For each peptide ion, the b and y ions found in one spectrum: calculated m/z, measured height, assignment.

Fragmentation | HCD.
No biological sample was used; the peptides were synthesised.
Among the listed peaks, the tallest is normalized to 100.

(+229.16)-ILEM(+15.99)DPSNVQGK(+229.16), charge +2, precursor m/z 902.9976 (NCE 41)
343.254(100) b1
958.552(62) y7
433.297(57) y2
456.338(52) b2
585.381(52) b3
561.356(43) y3
376.276(25) y1
660.424(15) y4
774.467(15) y5
861.499(8) y6
847.443(7) b5
1073.579(5) y8
732.416(2) b4
1145.571(1) b8

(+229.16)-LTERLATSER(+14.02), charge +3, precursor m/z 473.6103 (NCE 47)
189.135(100) y1
343.254(42) b1
577.294(38) y5
444.302(34) b2
506.257(25) y4
573.345(23) b3
405.209(21) y3
690.378(17) y6
365.226(11) b4^2
318.177(7) y2
423.743(6) y7^2
488.265(4) y8^2
538.788(3) y9^2
457.287(2) b6^2

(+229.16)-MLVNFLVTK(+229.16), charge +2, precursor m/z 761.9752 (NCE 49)
361.211(100) b1
474.295(64) b2
687.406(37) b4
573.363(27) b3
477.323(25) y2
376.276(22) y1
834.474(13) b5
576.392(12) y3
689.476(6) y4
947.559(4) b6
836.544(2) y5
950.587(2) y6

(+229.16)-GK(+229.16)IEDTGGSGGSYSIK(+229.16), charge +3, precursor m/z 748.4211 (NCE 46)
376.276(100) y1
501.305(83) b5^2
576.392(44) y3
489.360(35) y2
1001.603(24) b5
644.450(23) b2
443.792(20) b4^2
287.192(18) b1
709.388(18) b11^2
608.851(17) b8^2
680.877(16) b10^2
580.340(15) b7^2
322.728(14) b2^2
551.829(9) b6^2
379.270(8) b3^2
652.367(8) b9^2
752.904(7) b12^2
826.487(7) y5
940.530(7) y7
886.576(6) b4
757.534(5) b3
883.509(4) y6
1084.584(3) y9
1102.651(3) b6
1141.605(3) y10
1159.672(3) b7
1242.653(3) y11
1417.769(2) b11

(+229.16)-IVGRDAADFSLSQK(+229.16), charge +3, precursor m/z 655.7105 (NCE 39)
514.290(100) b8^2
591.366(43) y3
376.276(35) y1
385.740(21) b5^2
938.551(21) y6
504.334(17) y2
343.254(15) b1
631.341(15) b10^2
791.482(12) y5
704.450(11) y4
442.323(9) b2
587.825(8) b9^2
687.883(8) b11^2
811.939(8) y13^2
1027.573(8) b8
328.226(5) b4^2
456.777(5) b7^2
655.843(5) y10^2
731.399(5) b12^2
795.428(4) b13^2
421.258(3) b6^2
499.344(3) b3
762.404(3) y12^2
770.472(2) b5
912.546(2) b7
1053.578(2) y7
1124.615(2) y8
1195.652(2) y9
1261.674(2) b10
733.894(1) y11^2
1174.642(1) b9

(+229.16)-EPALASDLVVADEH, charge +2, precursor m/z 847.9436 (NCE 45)
156.077(100) y1
359.213(65) b1
527.303(46) b3
913.483(41) b7
640.387(39) b4
456.266(13) b2
711.424(11) b5
285.119(9) y2
400.146(6) y3
1026.567(5) b8
471.183(4) y4
798.456(3) b6
570.252(1) y5

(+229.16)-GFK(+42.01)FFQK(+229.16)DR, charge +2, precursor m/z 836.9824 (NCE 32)
749.927(100) b8^2
175.119(83) y1
1498.846(51) b8
604.366(35) b3
287.192(23) b1
434.260(23) b2
751.434(22) b4
1069.599(21) y6
922.531(16) y5
1239.705(15) y7
898.502(14) b5
692.413(9) b7^2
1386.773(9) y8
647.404(8) y3
620.356(7) y7^2
775.462(7) y4
1026.561(7) b6
290.146(6) y2
693.890(5) y8^2
1383.819(4) b7